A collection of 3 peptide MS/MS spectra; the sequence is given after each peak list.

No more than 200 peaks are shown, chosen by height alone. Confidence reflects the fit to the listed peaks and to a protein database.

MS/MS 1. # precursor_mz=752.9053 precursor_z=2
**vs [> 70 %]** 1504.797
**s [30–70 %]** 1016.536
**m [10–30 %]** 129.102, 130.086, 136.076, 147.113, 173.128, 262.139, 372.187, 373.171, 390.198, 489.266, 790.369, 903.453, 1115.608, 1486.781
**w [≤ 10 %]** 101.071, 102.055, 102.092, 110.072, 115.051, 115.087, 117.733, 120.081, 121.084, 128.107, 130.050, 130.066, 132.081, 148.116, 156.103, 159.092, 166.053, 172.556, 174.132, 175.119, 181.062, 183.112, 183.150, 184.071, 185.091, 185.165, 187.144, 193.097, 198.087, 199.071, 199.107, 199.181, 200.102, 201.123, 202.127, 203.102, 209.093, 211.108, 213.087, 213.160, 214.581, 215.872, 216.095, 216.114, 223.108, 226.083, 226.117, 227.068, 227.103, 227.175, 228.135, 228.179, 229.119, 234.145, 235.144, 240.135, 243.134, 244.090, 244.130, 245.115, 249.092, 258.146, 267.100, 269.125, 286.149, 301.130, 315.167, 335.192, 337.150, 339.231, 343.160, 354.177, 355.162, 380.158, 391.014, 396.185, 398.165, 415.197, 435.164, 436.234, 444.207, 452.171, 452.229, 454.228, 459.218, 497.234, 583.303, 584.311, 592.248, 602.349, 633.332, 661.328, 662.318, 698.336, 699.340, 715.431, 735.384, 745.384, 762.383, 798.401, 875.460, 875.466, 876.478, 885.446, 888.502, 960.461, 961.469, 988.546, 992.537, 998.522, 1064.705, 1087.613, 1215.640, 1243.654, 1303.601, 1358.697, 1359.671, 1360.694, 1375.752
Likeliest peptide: EREVFELLVQDK (99%)
Chemical formula: C67H109N17O22 | Explained intensity: 71%
Assignments: 1504.797: parent; 1016.536: b8; 262.139: y2; 903.453: b7; 147.113: y1; 1115.608: b9; 373.171: y3-NH3; 790.369: b6; 129.102: y1-H2O; 372.187: y3-H2O; 390.198: y3; 130.086: y1-NH3; 489.266: y4; 1087.613: a9; 201.123: internal-EV-CO; 1375.752: y11; 988.546: a8; 120.081: immonium F; 1243.654: b10; 343.160: internal-VQD; 101.071: immonium Q; 244.090: internal-QD; 998.522: b8-H2O; 602.349: y5; 452.229: b7 2+; 1358.697: b11; 102.055: a1; 269.125: b2-NH3; 228.135: internal-VQ; 415.197: b3; 286.149: b2; 227.175: internal-LL; 185.165: internal-LV-CO; 202.127: internal-EV-CO M+1; 199.181: internal-LL-CO; 398.165: b3-NH3; 885.446: b7-H2O; 715.431: y6; 661.328: b5; 875.460: a7; 244.130: y2-H2O; 633.332: a5; 243.134: internal-EL; 211.108: internal-EV-H2O; 245.115: y2-NH3; 229.119: internal-EV; 228.179: internal-LL M+1; 213.160: internal-LV; 148.116: y1 M+1; 497.234: b4-NH3; 216.095: internal-QD-CO; 121.084: immonium F M+1

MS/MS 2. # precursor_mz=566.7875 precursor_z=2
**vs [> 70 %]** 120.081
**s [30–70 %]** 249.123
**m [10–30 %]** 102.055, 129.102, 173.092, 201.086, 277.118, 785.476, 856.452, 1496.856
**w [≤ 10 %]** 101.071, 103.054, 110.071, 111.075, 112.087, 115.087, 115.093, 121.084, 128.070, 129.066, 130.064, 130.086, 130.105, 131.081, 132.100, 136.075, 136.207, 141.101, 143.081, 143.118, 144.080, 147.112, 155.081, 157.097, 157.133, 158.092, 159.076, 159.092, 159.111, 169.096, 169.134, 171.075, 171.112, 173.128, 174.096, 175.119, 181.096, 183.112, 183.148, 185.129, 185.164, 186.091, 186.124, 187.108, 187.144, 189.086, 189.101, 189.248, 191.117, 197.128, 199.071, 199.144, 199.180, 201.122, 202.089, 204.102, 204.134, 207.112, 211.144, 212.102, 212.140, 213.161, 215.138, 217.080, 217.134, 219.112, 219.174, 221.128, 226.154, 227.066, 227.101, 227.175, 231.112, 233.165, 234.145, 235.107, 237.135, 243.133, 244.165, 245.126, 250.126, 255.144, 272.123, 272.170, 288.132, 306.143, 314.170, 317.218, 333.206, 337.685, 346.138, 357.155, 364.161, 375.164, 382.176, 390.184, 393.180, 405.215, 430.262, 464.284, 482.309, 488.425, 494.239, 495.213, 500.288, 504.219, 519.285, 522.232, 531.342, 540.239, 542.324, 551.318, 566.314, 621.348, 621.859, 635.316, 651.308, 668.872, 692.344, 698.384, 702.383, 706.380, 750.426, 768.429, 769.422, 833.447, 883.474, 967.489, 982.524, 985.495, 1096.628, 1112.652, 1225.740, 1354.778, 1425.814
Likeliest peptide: FESAFSFLGK (99%)
Chemical formula: C55H77N11O15 | Explained intensity: 54%
Assignments: 120.081: immonium F; 249.123: a2; 856.452: y8; 277.118: b2; 129.102: y1-H2O; 102.055: immonium E; 204.134: y2; 317.218: y3; 551.318: y5; 147.112: y1; 698.384: y6; 121.084: immonium F M+1; 464.284: y4; 235.107: internal-FS; 130.086: y1-NH3; 250.126: a2 M+1; 207.112: internal-FS-CO; 186.124: y2-H2O; 159.076: internal-SA; 364.161: internal-FSF-H2O; 769.422: y7; 187.108: y2-NH3; 346.138: b3-H2O; 985.495: y9; 131.081: internal-SA-CO; 306.143: internal-SAF; 143.118: internal-LG-CO; 288.132: internal-SAF-H2O; 967.489: y9-H2O; 382.176: internal-FSF; 199.071: internal-ES-H2O; 171.112: internal-LG; 189.086: internal-ES-CO; 217.080: internal-ES; 405.215: internal-SFLG; 191.117: internal-AF-CO; 219.112: internal-AF; 130.105: y1-H2O M+1

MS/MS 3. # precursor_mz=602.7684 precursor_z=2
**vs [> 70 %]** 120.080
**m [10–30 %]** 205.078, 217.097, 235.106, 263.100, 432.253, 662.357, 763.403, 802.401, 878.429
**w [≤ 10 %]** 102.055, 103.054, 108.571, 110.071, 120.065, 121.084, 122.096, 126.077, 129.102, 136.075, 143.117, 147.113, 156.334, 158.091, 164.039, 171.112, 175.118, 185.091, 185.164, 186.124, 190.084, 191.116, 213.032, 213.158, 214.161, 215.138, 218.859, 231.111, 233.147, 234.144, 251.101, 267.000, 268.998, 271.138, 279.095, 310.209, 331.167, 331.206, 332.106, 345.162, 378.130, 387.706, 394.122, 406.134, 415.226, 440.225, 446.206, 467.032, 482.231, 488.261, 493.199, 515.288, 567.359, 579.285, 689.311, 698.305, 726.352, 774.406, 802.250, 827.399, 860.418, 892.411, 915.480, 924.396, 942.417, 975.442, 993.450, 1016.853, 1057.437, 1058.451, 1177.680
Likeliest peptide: FDDTFM(+15.99)TGVR (99%)
Chemical formula: C52H77N13O18S | Explained intensity: 53%
Assignments: 120.080: immonium F; 878.429: y8-CH4SO; 235.106: a2; 662.357: y6-CH4SO; 432.253: y4; 263.100: b2; 763.403: y7-CH4SO; 175.118: y1; 942.417: y8; 726.352: y6; 993.450: y9-CH4SO; 515.288: y5-CH4SO; 579.285: y5; 331.206: y3; 121.084: immonium F M+1; 827.399: y7; 378.130: b3; 1057.437: y9; 332.106: internal-DDT; 158.091: y1-NH3; 415.226: y4-NH3

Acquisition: Digestion was done with trypsin. The peptides were measured on Q Exactive. Multiply charged fragments may be listed at their singly charged m/z, since the data were charge-deconvoluted.